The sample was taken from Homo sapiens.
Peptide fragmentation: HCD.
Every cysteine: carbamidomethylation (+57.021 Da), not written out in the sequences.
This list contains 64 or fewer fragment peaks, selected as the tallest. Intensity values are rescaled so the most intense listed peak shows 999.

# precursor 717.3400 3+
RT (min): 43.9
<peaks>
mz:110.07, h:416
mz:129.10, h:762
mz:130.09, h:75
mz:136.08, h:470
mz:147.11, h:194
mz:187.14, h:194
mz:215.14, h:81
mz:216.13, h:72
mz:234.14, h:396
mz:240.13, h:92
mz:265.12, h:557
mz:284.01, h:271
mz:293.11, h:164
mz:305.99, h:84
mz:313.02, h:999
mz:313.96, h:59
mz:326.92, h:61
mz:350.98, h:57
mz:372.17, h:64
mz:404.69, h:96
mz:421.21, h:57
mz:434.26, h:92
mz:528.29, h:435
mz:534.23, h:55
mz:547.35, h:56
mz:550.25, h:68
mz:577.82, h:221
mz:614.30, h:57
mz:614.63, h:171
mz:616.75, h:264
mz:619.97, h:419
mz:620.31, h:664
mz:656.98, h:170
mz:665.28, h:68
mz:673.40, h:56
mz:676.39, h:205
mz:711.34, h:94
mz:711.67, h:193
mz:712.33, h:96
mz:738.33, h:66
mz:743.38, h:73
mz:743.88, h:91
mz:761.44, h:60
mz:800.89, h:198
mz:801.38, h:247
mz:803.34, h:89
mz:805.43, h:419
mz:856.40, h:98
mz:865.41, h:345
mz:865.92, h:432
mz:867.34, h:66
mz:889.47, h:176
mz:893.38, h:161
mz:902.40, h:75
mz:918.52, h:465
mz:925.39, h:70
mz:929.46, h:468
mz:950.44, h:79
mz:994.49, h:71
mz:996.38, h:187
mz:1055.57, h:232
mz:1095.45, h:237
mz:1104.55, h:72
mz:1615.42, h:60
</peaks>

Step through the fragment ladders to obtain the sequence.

Precursor neutral mass is 2148.998 Da (m/z 717.3400, charge state 3+).

y ladder, read from the C-terminal end, beginning with water plus a proton (19.018):
y1 147.11: +128.09 = K
y2 234.14: +87.03 = S
y4 434.26: +200.12 = tentatively L/I + S, or T + V, order unknown
y5 547.35: +113.09 = L/I
y6 676.39: +129.04 = E
y7 805.43: +129.04 = E
y8 918.52: +113.09 = L/I
y9 1055.57: +137.05 = H
Gap between the last y ion and the whole peptide (MH+): 1094.44 = a gap, left open

Starting from a proton (1.007), the b series reads from the N-terminus:
b2 293.11: +292.10 = tentatively E + Y, order unknown
b3 421.21: +128.10 = K
b4 550.25: +129.04 = E
b5 665.28: +115.03 = D
b7 867.34: +202.06 = tentatively A + M, or D + S, order unknown
b8 996.38: +129.04 = E
b9 1095.45: +99.07 = V

What the steps support is [292.10 Da]KED[202.06 Da]EVHLEEL[200.12 Da]SK; they leave the rest open. L = Leu or Ile.

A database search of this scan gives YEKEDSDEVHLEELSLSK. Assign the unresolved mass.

292.10: YE, 292.106 by calculation
202.06: SD, 202.059 by calculation
200.12: SL, 200.116 by calculation
Calculated mass 2149.006 Da; observed 2148.998 Da.

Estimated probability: 0.99
Marked peaks: 110.07 -> imm H, 129.10 -> y1-H2O, 130.09 -> y1-NH3, 136.08 -> imm Y, 147.11 -> y1, 216.13 -> y2-H2O, 234.14 -> y2, 265.12 -> a2, 293.11 -> b2, 421.21 -> b3, 434.26 -> y4, 528.29 -> y9^2+, 547.35 -> y5, 550.25 -> b4, 577.82 -> y10^2+, 616.75 -> b10^2+, 619.97 -> y16^3+, 620.31 -> y16^3+ 13C, 665.28 -> b5, 676.39 -> y6, 711.34 -> p-H2O^3+, 711.67 -> p-NH3^3+, 743.38 -> y13^2+, 743.88 -> y13^2+ 13C, 800.89 -> y14^2+, 801.38 -> y14^2+ 13C, 805.43 -> y7, 856.40 -> y15-H2O^2+, 865.41 -> y15^2+, 865.92 -> y15^2+ 13C, 867.34 -> b7, 893.38 -> b15-H2O^2+, 902.40 -> b15^2+, 918.52 -> y8, 929.46 -> y16^2+, 950.44 -> b16-NH3^2+, 996.38 -> b8, 1055.57 -> y9, 1095.45 -> b9